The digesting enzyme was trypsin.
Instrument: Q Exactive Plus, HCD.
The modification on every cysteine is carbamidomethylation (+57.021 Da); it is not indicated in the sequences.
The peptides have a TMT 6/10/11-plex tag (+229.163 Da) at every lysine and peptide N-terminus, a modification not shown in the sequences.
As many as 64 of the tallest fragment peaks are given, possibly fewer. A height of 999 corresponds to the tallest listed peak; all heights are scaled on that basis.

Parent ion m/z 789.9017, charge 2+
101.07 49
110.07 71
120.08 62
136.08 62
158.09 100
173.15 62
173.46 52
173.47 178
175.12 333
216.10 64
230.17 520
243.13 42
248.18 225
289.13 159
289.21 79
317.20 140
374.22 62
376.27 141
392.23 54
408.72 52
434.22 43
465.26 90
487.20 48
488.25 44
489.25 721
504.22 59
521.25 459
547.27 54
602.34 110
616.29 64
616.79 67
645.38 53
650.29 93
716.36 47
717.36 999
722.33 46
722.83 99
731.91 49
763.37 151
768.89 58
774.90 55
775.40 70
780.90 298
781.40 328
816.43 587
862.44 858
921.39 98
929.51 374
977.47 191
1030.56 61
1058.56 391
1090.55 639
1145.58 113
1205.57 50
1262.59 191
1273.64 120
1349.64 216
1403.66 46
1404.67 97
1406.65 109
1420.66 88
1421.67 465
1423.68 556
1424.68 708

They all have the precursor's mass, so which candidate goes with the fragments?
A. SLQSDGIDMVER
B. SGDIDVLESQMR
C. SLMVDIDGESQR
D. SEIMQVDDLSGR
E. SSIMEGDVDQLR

SGDIDVLESQMR, candidate B. Matched b and y ions by option: 5 for A, 20 for B, 4 for C, 4 for D and 4 for E.

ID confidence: 0.99
Peak annotations: {"y1": 175.12, "y3": 434.22, "y4": 521.25, "y5": 650.29, "y6": 763.37, "y7": 862.44, "y8": 977.47, "y9": 1090.55, "y10": 1205.57, "y11": 1262.59, "b1": 317.20, "b2": 374.22, "b3": 489.25, "b4": 602.34, "b5": 717.36, "b6": 816.43, "b7": 929.51, "b8": 1058.56, "b9": 1145.58, "b10": 1273.64, "y1-NH3": 158.09, "y2-NH3": 289.13, "y4-NH3": 504.22, "a1": 289.21, "a8": 1030.56, "parent-H2O++": 780.90, "parent-NH3++": 781.40, "internal SQ": 216.10, "internal LE": 243.13, "imm. Q": 101.07, "intact tag": 230.17}